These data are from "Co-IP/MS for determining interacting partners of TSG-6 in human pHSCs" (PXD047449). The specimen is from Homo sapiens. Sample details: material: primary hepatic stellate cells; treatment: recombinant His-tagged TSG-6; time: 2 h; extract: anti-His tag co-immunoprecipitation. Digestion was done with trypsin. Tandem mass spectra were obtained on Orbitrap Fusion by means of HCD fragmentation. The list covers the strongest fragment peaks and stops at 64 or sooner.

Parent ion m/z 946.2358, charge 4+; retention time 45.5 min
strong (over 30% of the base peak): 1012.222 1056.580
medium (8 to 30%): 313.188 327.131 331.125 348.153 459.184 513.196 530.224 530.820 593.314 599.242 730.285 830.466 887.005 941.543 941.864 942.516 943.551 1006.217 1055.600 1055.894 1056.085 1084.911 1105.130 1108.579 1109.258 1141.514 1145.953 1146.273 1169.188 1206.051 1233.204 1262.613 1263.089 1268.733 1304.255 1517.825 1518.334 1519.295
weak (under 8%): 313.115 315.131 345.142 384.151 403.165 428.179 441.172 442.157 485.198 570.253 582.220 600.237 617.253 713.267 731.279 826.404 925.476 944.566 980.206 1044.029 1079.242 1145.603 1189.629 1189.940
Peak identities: [(530.820, "y(9)++"), (830.466, "y(15)++"), (887.005, "y(16)++"), (943.551, "y(17)++"), (1055.600, "y(19)++"), (1105.130, "y(20)++"), (1169.188, "y(21)++"), (1233.204, "y(22)++"), (1268.733, "y(23)++"), (1304.255, "y(24)++"), (941.543, "y(26)+++"), (1517.825, "y(28)++"), (1012.222, "y(28)+++"), (1055.894, "y(29)+++"), (1084.911, "y(30)+++"), (1108.579, "y(31)+++"), (1189.629, "y(33)+++"), (331.125, "b(3)+"), (459.184, "b(4)+"), (530.224, "b(5)+"), (617.253, "b(6)+"), (313.115, "b(3)-H2O+"), (441.172, "b(4)-H2O+"), (442.157, "b(4)-NH3+"), (513.196, "b(5)-NH3+"), (599.242, "b(6)-H2O+"), (600.237, "b(6)-NH3+"), (730.285, "b(7)-H2O+"), (731.279, "b(7)-NH3+"), (315.131, "int(DQA)"), (327.131, "int(PDN)"), (345.142, "int(TDQ)"), (428.179, "int(PDNT)"), (570.253, "int(PDNTAA)"), (1518.334, "y(28)++ 13C")]
Suggested sequence: NTDQASMPDNTAAQKVSHLLGINVTDFTRGILTPR - fairly confident, 90%
Mods: none; Calculated mass: 3780.9217 Da; Precursor mass error: -2.0 ppm; Intensity explained: 61%; Bond coverage: 17 of 34; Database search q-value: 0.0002; Protein: Myosin-9 (MYH9, P35579); Protein's organism: Homo sapiens; Precursor neutral mass: 3780.914 Da